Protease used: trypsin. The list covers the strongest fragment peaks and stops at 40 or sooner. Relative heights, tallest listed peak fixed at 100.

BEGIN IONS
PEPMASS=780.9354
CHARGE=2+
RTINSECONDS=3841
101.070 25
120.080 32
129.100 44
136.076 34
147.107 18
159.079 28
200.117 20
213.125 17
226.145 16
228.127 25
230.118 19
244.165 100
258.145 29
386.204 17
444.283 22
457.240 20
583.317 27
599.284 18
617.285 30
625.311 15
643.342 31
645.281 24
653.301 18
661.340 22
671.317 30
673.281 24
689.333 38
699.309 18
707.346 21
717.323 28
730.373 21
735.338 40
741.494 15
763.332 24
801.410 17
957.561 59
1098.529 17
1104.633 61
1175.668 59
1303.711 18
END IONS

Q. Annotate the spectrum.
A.
244.165: y2 +PK
444.283: y4 +SI
741.494: y7 +ALL
957.561: y9 +SE
1104.633: y10 +F
1175.668: y11 +A
1303.711: y12 +Q
159.079: b2 +TG
258.145: b3 +V
386.204: b4 +Q
457.240: b5 +A
101.070: Imm-Q
120.080: Imm-F

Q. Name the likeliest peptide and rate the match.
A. TGVQAFSEALLSIPK
P(correct): 99%
Other candidates: none found

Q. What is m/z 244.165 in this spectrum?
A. That peak, m/z 244.165, is y2: the last 2 residues (PK), charge 1+.

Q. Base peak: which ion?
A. What appears at m/z 244.165 is y2, namely the last 2 residues (PK), charge 1+.

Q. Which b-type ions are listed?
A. b2, b3, b4 and b5.

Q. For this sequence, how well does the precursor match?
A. That is an error of +0.2 ppm, since the calculated m/z is 780.9352.